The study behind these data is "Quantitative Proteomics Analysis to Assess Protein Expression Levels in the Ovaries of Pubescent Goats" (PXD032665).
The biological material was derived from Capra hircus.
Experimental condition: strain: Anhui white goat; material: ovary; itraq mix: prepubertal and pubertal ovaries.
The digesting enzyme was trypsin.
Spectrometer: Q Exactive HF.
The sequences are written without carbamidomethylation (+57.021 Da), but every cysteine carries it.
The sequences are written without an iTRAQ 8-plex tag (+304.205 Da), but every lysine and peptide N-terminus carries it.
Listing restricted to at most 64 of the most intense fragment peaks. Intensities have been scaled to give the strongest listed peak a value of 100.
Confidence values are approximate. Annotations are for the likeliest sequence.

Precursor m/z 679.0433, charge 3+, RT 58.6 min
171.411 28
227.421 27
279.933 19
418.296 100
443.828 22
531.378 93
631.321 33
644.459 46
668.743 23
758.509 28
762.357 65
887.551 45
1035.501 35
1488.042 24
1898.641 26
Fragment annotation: 418.296 b1, 531.378 b2, 631.321 y6, 644.459 b3, 758.509 b4, 762.357 y7, 887.551 b5, 1035.501 y10
Top hit: LIINELSSVMEANAAR (0.99)
Modified residues: only the fixed ones
Molecular formula: C80[13C]7H151N24[15N]O28S
Theoretical neutral mass: 2034.1086 Da
Precursor error: -0.3 ppm
Bonds covered: 8 of 15
Neutral mass: 2034.108 Da
Residues whose order the peaks leave open: S7-V9, E11-R16